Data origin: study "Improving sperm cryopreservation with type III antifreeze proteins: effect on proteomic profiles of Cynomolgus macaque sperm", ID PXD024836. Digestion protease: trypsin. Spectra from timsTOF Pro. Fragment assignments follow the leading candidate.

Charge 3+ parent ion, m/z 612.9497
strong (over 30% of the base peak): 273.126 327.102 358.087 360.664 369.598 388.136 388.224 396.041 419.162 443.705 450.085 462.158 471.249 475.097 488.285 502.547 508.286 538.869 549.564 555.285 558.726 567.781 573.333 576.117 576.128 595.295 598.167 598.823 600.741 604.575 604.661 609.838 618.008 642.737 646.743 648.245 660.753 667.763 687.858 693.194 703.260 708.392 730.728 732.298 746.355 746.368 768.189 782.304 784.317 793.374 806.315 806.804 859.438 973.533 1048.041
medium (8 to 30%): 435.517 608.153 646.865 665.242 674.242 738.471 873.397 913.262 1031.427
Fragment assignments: y4 488.285 | y6 746.368 | y7 859.438 | b5 665.242 | y4-NH3 471.249
Hits:
1) DM[+15.9949]QHHEAIIEEAEIR (0.90)
Modifications: oxidation on M2
Calculated mass: 1835.8472 Da
Explained intensity: 8%
Backbone bonds with an ion: 4 of 14
Neutral mass: 1835.827 Da
Residues whose order the peaks leave open: D1-H5, E6-I8, A12-R15